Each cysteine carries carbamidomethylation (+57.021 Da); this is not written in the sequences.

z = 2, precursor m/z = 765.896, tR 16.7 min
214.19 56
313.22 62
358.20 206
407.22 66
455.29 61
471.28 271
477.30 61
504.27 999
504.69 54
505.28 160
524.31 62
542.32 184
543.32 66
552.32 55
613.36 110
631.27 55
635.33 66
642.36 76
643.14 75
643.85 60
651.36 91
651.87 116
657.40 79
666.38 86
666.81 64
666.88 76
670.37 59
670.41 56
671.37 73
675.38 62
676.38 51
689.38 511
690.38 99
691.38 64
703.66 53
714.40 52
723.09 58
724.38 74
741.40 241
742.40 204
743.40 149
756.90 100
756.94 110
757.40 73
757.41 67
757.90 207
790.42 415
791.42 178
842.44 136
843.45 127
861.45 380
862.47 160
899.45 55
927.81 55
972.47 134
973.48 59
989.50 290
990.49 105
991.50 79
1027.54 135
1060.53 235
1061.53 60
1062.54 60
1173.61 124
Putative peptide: TQQLAQATGKPPQY (99%)
PTMs: none; Monoisotopic mass: 1529.7838 Da; Taxon: Homo sapiens
Fragment matches: 358.20 = b3, 407.22 = y3, 471.28 = b4, 504.27 = y4, 524.31 = b5-H2O, 542.32 = b5, 543.32 = b5 isotope, 642.36 = a6, 651.36 = y12^2, 670.37 = b6, 671.37 = y6-H2O, 689.38 = y6, 690.38 = y6 isotope, 724.38 = b7-NH3, 741.40 = b7, 756.94 = precursor-H2O^2, 790.42 = y7, 791.42 = y7 isotope, 842.44 = b8, 861.45 = y8, 862.47 = y8 isotope, 899.45 = b9, 972.47 = y9-NH3, 973.48 = y9-NH3 isotope, 989.50 = y9, 990.49 = y9 isotope, 1027.54 = b10, 1060.53 = y10, 1061.53 = y10 isotope, 1173.61 = y11

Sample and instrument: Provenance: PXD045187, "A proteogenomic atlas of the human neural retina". Derived from Homo sapiens. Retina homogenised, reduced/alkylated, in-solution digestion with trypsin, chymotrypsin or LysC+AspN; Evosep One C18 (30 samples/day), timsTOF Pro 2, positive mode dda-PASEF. Conditions of this sample: material: neural retina; clinical group: healthy (no visual impairment). Protease used: chymotrypsin. Acquisition was done on timsTOF Pro 2. Fragment tolerance: 0.5 m/z.